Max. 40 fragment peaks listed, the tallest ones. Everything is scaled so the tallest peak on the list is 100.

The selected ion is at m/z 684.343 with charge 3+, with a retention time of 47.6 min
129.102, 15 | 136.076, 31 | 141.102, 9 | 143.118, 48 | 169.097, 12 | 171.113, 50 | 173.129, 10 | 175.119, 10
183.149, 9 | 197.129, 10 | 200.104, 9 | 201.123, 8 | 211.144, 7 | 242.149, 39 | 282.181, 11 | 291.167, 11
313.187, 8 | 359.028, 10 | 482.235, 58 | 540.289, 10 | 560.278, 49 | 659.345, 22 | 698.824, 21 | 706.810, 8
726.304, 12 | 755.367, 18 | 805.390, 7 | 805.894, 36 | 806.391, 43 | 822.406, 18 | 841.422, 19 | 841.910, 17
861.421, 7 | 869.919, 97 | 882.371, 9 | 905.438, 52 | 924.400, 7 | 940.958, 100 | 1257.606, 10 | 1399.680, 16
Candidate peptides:
1. AVAAGATITQGLRDEDYGSR	99%
Modified residues: none
Calculated mass: 2050.0079 Da
Neutral mass: 2050.007 Da
Order taken from the database: A1-V2, G5-A6, T9-D14, E15-D16, Y17-S19
Annotated peaks: 940.958 = y18++; 869.919 = y16++; 482.235 = y4; 905.438 = y17++; 171.113 = b2; 143.118 = a2; 806.391 = y14++ isotope; 242.149 = b3; 805.894 = y14++; 136.076 = imm. Y; 698.824 = y12++; 755.367 = y13++; 726.304 = y6; 175.119 = y1; 200.104 = internal-AAG; 313.187 = b4

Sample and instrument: The proteins underwent trypsin digestion. Instrument used: Q Exactive. Fragmentation used: HCD.